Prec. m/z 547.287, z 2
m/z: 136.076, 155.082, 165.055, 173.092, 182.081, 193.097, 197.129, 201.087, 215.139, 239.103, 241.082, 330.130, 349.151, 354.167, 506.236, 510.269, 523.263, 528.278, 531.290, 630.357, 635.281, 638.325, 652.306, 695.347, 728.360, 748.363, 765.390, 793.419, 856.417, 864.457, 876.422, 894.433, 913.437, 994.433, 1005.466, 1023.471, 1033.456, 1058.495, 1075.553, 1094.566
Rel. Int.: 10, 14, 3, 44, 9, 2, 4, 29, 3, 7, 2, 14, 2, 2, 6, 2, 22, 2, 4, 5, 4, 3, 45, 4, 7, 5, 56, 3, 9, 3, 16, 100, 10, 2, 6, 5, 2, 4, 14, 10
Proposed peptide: QTAYVEVQR
P(correct): 85%
Mods: none; Elemental formula: C47H76N14O16; Protein: Zinc finger protein 106 (ZNF106, Q9H2Y7); Measured neutral mass: 1092.559 Da; Order not shown by the fragments: Q1-T2, E6-R9
Interpreted peaks: 531.290 y_4, 630.357 y_5, 793.419 y_6, 864.457 y_7, 136.076 imm. Y
Probably mixed in: AEELERQGY, 2+, precursor 547.76. Ions: 182.081 y_1, 201.087 b_2, 239.103 y_2, 330.130 b_3, 523.263 y_4, 652.306 y_5, 728.360 b_6, 765.390 y_6, 856.417 b_7, 894.433 y_7, 913.437 b_8, 1023.471 y_8

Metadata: The analysed material came from Homo sapiens. Digestion enzyme: none used. Run on Orbitrap Ascend.